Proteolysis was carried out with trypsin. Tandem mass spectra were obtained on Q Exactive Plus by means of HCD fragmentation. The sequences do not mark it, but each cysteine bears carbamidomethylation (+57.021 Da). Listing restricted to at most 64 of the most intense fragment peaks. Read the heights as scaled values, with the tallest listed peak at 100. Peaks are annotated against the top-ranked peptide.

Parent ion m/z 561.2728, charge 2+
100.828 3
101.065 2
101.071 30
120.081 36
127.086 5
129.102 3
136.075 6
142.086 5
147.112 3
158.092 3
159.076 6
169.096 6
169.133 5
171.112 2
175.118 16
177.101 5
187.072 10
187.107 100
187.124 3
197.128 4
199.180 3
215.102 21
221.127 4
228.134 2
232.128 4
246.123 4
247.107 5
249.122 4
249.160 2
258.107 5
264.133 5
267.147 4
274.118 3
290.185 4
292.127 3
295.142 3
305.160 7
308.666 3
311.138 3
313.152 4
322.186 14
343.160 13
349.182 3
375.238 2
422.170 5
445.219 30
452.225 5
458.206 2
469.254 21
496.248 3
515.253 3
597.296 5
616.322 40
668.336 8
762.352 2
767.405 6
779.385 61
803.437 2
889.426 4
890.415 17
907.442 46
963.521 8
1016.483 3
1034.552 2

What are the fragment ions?
101.071 = imm(Q), 120.081 = imm(F), 136.075 = imm(Y), 158.092 = y1-NH3, 175.118 = y1, 187.107 = a2, 215.102 = b2, 228.134 = int. VQ, 264.133 = int. QY-CO, 267.147 = int. FF-CO, 292.127 = int. QY, 295.142 = int. FF, 305.160 = y2-NH3, 308.666 = y4++, 311.138 = int. YF, 322.186 = y2, 343.160 = b3, 452.225 = y3-NH3, 458.206 = int. YFF, 469.254 = y3, 616.322 = y4, 762.352 = y5-NH3, 779.385 = y5, 890.415 = y6-NH3, 907.442 = y6

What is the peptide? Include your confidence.
DVQYFFFR [99%]

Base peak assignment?
Peak m/z 187.107 -> a2: the first 2 residues (DV), charge 1+, minus CO.

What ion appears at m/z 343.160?
m/z: 343.160 | Ion: b3 | Description: the first 3 residues (DVQ), charge 1+

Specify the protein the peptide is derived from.
ethanolamine kinase (AXG93_4368s2090, A0A176VY64), residues 266 to 273 (other genes whose proteins hold it: 1).

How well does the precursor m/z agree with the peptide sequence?
Computed m/z 561.2744, giving -2.8 ppm error.